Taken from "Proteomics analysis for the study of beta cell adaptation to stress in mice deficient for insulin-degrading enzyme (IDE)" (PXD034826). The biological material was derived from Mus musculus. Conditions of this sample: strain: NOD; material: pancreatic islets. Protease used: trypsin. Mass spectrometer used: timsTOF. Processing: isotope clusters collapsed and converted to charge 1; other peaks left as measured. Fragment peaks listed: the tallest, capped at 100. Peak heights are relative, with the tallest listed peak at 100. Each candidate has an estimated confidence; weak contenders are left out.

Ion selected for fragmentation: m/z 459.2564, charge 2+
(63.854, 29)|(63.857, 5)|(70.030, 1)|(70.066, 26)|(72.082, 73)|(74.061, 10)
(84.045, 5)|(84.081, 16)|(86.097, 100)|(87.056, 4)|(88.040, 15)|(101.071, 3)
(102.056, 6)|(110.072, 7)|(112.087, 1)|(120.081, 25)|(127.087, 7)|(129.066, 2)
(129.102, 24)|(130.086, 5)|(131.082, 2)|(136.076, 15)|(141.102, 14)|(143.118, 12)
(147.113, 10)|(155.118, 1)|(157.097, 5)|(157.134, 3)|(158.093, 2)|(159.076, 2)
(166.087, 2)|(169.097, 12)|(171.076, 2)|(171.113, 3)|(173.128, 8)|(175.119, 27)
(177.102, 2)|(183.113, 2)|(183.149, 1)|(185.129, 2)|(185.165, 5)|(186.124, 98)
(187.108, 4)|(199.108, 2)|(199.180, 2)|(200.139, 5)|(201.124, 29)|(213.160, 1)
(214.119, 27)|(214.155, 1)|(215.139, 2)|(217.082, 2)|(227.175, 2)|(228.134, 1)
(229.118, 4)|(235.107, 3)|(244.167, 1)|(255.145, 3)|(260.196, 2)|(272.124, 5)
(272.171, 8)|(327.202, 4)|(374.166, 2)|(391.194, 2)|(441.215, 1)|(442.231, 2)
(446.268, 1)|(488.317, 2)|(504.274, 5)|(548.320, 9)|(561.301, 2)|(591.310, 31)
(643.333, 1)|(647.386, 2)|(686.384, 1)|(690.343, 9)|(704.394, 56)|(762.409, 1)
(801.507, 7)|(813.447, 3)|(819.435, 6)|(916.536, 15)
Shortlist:
1. NVLSLTDR (confidence 98%)
Chemical formula: C38H68N12O14 | Calculated monoisotopic mass: 916.4978 Da | Explained intensity: 59% | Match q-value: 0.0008 | From protein: Integrin beta-1 (Itgb1, P09055) | Position in protein: 221-228 | Protein's organism: Mus musculus | Precursor neutral mass: 916.498 Da | Stretches of unproven order: N1-V2, T6-D7
Assignments:
- 175.12: y1
- 391.19: y3
- 504.27: y4
- 591.31: y5
- 704.39: y6
- 214.12: b2
- 327.20: b3
- 158.09: y1-NH3
- 374.17: y3-NH3
- 686.38: y6-H2O
- 87.06: a1
- 186.12: a2
- 173.13: internal-LS-CO
- 183.11: internal-LS-H2O
- 185.17: internal-VL-CO
- 201.12: internal-LS
- 213.16: internal-VL
- 215.14: internal-LT
- 217.08: internal-TD
- 72.08: immonium V
- 74.06: immonium T
- 86.10: immonium L/I
- 88.04: immonium D
- 112.09: immonium R-NH3